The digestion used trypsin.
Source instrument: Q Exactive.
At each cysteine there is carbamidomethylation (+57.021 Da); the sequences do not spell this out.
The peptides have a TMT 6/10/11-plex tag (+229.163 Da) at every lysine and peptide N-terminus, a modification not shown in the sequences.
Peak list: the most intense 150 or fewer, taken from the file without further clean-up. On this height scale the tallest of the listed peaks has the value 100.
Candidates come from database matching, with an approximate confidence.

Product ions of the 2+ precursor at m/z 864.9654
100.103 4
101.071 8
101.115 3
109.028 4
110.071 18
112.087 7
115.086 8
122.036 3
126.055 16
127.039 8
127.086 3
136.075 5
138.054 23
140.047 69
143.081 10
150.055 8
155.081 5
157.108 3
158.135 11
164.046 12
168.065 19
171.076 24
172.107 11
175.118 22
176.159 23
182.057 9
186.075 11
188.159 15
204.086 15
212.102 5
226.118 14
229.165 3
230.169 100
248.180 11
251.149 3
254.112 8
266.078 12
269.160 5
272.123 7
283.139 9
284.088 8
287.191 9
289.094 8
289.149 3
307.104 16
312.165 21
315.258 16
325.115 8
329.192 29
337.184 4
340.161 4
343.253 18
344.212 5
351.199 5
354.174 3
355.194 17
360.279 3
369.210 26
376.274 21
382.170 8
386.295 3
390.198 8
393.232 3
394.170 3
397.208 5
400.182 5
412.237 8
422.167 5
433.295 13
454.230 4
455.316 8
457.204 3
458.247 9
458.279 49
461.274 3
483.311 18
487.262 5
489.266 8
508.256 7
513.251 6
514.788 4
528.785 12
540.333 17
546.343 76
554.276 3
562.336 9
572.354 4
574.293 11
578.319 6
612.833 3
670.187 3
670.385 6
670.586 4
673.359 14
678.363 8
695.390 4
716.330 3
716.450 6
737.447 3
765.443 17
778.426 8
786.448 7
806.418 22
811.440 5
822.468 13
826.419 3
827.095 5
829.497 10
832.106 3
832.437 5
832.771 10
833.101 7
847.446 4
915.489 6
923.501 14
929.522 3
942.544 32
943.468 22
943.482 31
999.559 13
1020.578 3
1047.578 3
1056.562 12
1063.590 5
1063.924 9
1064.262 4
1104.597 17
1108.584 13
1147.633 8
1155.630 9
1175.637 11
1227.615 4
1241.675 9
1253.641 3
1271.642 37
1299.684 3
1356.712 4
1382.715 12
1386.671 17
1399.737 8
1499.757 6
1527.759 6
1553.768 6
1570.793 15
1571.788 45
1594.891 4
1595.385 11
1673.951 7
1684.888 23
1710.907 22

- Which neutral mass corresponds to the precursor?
  1727.916 Da, i.e. (m/z − 1.00728) × 2.

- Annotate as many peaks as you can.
  101.071: Imm-Q, 110.071: Imm-H, 112.087: Imm-R-NH3, 136.075: Imm-Y, 157.108: y1-H2O, 175.118: y1, 230.169: cleaved tag, 312.165: y3-NH3, 315.258: a1, 329.192: y3, 337.184: y7++, 343.253: b1, 458.279: b2, 487.262: y5, 528.785: b7++, 574.293: y6, 578.319: b8++, 612.833: b9-H2O++, 673.359: y7, 678.363: b4, 778.426: a5, 786.448: y8, 806.418: b5, 915.489: a6, 923.501: y9, 943.482: b6, 1056.562: b7, 1108.584: y11, 1155.630: b8, 1253.641: y12-H2O, 1271.642: y12, 1299.684: b10, 1382.715: b11-H2O, 1386.671: y13

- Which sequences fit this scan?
  LDYGQHIVSGTPGR - high

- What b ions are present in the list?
  b1, b2, b4, b5, b6, b7, b8 and b10.